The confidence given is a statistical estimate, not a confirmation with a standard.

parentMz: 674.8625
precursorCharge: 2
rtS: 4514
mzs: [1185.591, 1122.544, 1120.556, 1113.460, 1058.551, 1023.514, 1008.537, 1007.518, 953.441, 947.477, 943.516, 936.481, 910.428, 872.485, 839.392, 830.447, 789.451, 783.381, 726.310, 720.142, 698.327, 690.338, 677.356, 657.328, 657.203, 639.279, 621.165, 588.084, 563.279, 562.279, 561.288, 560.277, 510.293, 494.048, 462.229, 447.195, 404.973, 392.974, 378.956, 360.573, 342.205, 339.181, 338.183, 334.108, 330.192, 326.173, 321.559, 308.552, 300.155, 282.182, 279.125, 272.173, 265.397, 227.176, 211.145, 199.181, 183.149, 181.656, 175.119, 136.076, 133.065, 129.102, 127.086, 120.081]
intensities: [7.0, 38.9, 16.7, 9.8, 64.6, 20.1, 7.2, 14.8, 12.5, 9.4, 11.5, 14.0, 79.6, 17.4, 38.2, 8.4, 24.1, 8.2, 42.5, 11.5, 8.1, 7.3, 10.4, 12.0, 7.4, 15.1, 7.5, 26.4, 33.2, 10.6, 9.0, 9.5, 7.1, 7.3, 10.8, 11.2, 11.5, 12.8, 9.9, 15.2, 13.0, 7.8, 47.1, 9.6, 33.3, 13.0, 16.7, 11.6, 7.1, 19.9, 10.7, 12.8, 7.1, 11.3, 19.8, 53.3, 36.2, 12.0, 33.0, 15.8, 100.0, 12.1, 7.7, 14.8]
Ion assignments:
175.12  y1
199.18  a2
227.18  b2
300.16  internal-IDA
334.11  internal-DAM(+15.99)
342.21  b3
462.23  y4
560.28  b5
563.28  y5
789.45  y7
872.49  y8-CH4SO
936.48  y8
943.52  y9-CH4SO
1007.52  y9
1058.55  y10-CH4SO
1122.54  y10
Peptide matches:
* IIDAM(+15.99)ILTTGER [0.99]
Mods: oxidation on M5
Formula: C57H101N15O20S
Matched intensity: 30%
Bonds covered: 7 of 11
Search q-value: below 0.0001
Protein's organism: Mycobacterium tuberculosis
Precursor neutral mass: 1347.710 Da
Order not fixed by the main ion series: T9-E11
Probable co-eluting peptide: IDPIALSGEDYR [z=2] - b3 326.17, y2 338.18, b5 510.29, y6 726.31, y7 839.39, y8 910.43, y9 1023.51

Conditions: The biological source of the sample is Mycobacterium tuberculosis H37Rv. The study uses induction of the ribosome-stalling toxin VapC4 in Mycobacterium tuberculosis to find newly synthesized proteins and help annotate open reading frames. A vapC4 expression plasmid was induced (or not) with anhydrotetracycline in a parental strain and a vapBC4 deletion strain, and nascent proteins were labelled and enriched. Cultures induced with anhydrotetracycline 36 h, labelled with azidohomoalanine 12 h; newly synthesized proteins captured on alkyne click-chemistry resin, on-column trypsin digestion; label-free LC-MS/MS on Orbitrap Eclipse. Proteolysis was carried out with trypsin. The peptides were measured on Orbitrap Eclipse.